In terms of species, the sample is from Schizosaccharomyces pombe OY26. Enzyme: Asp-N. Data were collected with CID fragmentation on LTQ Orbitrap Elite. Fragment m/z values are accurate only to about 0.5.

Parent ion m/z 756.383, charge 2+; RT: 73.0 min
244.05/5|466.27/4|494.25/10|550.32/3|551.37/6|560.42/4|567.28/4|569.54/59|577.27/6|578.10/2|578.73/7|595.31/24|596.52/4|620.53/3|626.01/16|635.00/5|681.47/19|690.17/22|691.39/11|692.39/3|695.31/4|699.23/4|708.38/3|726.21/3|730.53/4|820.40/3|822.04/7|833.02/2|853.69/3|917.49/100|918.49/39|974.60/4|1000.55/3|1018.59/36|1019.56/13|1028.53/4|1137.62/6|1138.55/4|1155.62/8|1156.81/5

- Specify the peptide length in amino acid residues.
  13 residues long.

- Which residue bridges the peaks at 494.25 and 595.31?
  The gap is 101.06, which matches threonine (T), residue mass 101.05.

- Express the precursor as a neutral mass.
  Take the m/z, subtract 1.00728, multiply what remains by 2, and you get 1510.751 Da.

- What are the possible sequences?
  DQLHTPEANAFLR 99%

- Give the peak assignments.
  b2 244.05
a4 466.27
b4 494.25
a5 567.28
y10-H2O 2+ 569.54
b5-H2O 577.27
b5-H2O isotope 578.10
b5 595.31
y11-H2O 2+ 626.01
y11 2+ 635.00
y12-H2O 2+ 690.17
y6 691.39
b6 692.39
y7 820.40
y8 917.49
y8 isotope 918.49
y9-H2O 1000.55
y9 1018.59
y9 isotope 1019.56
y10-H2O 1137.62
y10 1155.62
y10 isotope 1156.81